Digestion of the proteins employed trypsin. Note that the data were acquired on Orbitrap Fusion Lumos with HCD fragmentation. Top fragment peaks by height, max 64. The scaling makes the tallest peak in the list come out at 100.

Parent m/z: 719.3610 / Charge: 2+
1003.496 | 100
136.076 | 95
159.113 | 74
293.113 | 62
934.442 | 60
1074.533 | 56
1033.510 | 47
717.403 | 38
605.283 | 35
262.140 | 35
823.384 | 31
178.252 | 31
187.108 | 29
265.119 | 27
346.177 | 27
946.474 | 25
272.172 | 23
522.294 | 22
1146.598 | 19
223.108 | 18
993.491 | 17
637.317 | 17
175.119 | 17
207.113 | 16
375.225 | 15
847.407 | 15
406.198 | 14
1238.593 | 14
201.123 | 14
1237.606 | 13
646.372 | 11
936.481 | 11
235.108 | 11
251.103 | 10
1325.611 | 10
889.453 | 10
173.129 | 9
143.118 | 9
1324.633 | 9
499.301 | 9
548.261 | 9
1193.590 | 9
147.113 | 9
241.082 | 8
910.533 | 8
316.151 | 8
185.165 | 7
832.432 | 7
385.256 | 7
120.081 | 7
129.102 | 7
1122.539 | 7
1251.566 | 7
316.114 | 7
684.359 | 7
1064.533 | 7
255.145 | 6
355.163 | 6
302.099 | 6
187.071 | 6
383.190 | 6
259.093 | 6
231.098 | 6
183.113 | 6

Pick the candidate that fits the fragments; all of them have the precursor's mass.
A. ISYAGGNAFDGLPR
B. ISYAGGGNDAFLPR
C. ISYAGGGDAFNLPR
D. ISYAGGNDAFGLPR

C

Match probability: 0.99
Assigned peaks: {"1003.496": "y10", "136.076": "Y immonium", "1074.533": "y11", "717.403": "y6", "346.177": "b3-H2O", "946.474": "y9", "272.172": "y2", "175.119": "y1", "201.123": "b2", "1237.606": "y12", "646.372": "y5", "889.453": "y8", "173.129": "a2", "1324.633": "y13", "499.301": "y4", "832.432": "y7", "385.256": "y3", "120.081": "F immonium", "255.145": "y2-NH3", "183.113": "b2-H2O"}
Probably mixed in: SVEEGLGEDFIDK [z=2] - y1 147.113, b2 187.108, y2 262.140, b3 316.151, y3 375.225, y4 522.294, y5 637.317, y7 823.384, y9 993.491, y10 1122.539, y11 1251.566